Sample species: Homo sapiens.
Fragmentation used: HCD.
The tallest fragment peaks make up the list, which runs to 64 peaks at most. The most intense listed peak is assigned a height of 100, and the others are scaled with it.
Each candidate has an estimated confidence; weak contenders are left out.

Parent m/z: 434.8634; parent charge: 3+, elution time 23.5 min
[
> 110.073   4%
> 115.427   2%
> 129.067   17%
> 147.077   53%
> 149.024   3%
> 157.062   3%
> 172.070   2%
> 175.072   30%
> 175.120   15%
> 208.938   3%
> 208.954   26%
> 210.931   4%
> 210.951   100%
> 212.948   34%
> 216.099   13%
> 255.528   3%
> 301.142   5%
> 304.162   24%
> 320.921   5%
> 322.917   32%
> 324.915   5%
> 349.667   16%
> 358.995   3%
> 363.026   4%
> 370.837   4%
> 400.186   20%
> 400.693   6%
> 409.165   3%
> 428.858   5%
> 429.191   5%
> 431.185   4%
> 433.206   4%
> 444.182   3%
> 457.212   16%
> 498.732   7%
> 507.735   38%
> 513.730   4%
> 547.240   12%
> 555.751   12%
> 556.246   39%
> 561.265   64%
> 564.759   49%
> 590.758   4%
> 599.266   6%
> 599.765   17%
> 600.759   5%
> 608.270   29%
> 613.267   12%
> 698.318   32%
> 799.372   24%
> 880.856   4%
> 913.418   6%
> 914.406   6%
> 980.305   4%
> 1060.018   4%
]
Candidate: SSNTNTHGAEER - 99%
Chemical formula: C49H79N19O23
Intensity explained: 64%
Protein match: Probable methyltransferase-like protein 25 (METTL25, Q8N6Q8)
Location: 205-216
Species: Homo sapiens
Residues the ladder does not order: G8-A9
Ions assigned: {"175.120": "y(1)", "304.162": "y(2)", "433.206": "y(3)", "561.265": "y(5)", "698.318": "y(6)", "349.667": "y(6)++", "799.372": "y(7)", "400.186": "y(7)++", "913.418": "y(8)", "457.212": "y(8)++", "507.735": "y(9)++", "564.759": "y(10)++", "608.270": "y(11)++", "175.072": "b(2)", "498.732": "y(9)-H2O++", "555.751": "y(10)-H2O++", "556.246": "y(10)-NH3++", "599.266": "y(11)-H2O++", "599.765": "y(11)-NH3++", "157.062": "b(2)-H2O", "147.077": "a(2)", "428.858": "parent-H2O+++", "429.191": "parent-NH3+++", "129.067": "internal GA", "216.099": "internal NT", "110.073": "immonium H"}